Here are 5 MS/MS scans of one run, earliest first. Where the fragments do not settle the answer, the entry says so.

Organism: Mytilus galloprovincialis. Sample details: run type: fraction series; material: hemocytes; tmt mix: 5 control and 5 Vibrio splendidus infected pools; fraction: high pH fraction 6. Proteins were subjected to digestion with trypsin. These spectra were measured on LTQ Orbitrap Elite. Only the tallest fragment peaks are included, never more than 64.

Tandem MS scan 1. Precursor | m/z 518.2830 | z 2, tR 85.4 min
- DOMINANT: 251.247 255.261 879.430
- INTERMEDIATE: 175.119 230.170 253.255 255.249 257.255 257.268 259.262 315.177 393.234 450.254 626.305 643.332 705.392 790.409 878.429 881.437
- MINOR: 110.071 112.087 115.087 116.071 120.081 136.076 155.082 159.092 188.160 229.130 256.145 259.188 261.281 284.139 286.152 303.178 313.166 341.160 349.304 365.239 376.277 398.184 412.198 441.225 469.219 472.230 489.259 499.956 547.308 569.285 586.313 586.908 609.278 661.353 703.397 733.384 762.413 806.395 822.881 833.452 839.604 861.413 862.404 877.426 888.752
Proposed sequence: [+229.1629]-YGPWGAR
Posterior probability: 99%
Fragment ions:
imm. R-NH3	112.09
imm. Y	136.08
imm. W	159.09
y1	175.12
y2-NH3	229.13
tag ion	230.17
y3-NH3	286.15
y3	303.18
int GPW	341.16
a1	365.24
b1	393.23
int GPWG	398.18
int PWGA	412.20
b2	450.25
y4-NH3	472.23
y4	489.26
b3	547.31
y5-NH3	569.29
y5	586.31
y6-NH3	626.31
y6	643.33
a4	705.39
b4	733.38
a5	762.41
b5	790.41

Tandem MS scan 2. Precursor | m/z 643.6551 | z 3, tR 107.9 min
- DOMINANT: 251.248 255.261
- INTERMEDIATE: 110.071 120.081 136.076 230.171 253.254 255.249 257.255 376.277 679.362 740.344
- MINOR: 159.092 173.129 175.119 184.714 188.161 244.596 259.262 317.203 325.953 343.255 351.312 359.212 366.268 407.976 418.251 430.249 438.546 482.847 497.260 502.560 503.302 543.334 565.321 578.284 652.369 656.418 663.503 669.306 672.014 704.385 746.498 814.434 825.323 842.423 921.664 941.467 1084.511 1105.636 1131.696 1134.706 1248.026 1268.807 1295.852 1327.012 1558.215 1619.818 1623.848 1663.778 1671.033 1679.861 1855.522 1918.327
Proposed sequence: [+229.1629]-STFNYFSIAGDH[+57.0215]QR
Posterior probability: 75%
Fragment ions:
imm. H	110.07
imm. F	120.08
imm. Y	136.08
y1	175.12
tag ion	230.17
b1	317.20
b2	418.25
y3	497.26
b3	565.32
y5	669.31
b4	679.36
y6	740.34
a5	814.43
b5	842.42

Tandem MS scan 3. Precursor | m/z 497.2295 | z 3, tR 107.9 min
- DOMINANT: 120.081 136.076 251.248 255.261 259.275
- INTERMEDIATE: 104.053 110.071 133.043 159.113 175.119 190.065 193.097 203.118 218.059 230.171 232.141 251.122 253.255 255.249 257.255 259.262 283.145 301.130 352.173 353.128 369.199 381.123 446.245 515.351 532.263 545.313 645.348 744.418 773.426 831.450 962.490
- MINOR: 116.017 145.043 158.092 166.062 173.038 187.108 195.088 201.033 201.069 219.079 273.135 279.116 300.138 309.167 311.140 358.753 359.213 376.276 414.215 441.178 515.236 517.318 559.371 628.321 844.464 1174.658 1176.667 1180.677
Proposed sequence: C[+57.0215]GYFMSVLYHGR
Posterior probability: 99%
Fragment ions:
imm. M	104.05
imm. H	110.07
imm. F	120.08
a1	133.04
imm. Y	136.08
y1-NH3	158.09
int SV-CO	159.11
y1	175.12
int SV	187.11
a2	190.07
int HG	195.09
int MS-H2O	201.07
b2	218.06
int MS	219.08
y2	232.14
int FM-CO	251.12
int YH-CO	273.14
int FM	279.12
int YF-CO	283.15
int YH	301.13
int YF	311.14
y3-NH3	352.17
a3	353.13
y3	369.20
b3	381.12
int LYH	414.22
y4-NH3	515.24
y4	532.26
y5-NH3	628.32
y5	645.35
y6	744.42
y7	831.45
y8	962.49

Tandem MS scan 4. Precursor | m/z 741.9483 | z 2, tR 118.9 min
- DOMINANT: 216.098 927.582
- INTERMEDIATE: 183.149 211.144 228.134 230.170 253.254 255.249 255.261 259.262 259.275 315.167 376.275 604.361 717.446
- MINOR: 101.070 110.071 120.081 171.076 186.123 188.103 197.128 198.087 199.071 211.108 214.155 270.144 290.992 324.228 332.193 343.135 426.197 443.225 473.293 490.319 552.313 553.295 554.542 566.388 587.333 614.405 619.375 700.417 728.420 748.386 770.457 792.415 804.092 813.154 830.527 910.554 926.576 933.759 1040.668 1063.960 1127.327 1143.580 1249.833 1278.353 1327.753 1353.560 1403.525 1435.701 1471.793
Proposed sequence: TNVQIPLLNNK[+229.1629]
Posterior probability: 99%
Fragment ions:
imm. Q	101.07
int IP-CO	183.15
a2	188.10
b2-H2O	198.09
b2-NH3	199.07
int IP	211.14
b2	216.10
int VQ	228.13
tag ion	230.17
b3	315.17
int IPL	324.23
y1	376.28
b4-NH3	426.20
b4	443.23
y2-NH3	473.29
y2	490.32
int PLLNN	552.31
y3-NH3	587.33
y3	604.36
y4-NH3	700.42
y4	717.45
y5	830.53
y6-NH3	910.55
y6	927.58
y7	1040.67

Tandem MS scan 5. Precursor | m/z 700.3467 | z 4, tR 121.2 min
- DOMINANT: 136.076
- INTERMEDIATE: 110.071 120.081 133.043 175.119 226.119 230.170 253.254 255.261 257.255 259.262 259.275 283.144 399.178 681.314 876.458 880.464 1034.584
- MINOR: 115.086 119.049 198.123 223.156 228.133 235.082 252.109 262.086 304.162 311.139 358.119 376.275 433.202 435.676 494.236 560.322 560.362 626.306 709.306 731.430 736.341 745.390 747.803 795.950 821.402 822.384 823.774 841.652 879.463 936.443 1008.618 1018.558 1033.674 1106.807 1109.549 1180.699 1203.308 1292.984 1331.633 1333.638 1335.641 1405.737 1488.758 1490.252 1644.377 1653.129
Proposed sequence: YFFNHINTC[+57.0215]LPQNDPFK[+229.1629]EER
Posterior probability: 90%
Fragment ions:
imm. H	110.07
imm. F	120.08
imm. C(cam)	133.04
imm. Y	136.08
y1	175.12
tag ion	230.17
a2	283.14
y2	304.16
b2	311.14
int FNH	399.18
y3	433.20
a5	681.31
b5	709.31
int PFK[+229.1629]E	731.43
b6	822.38
b7	936.44
y6	1034.58
y10	1488.76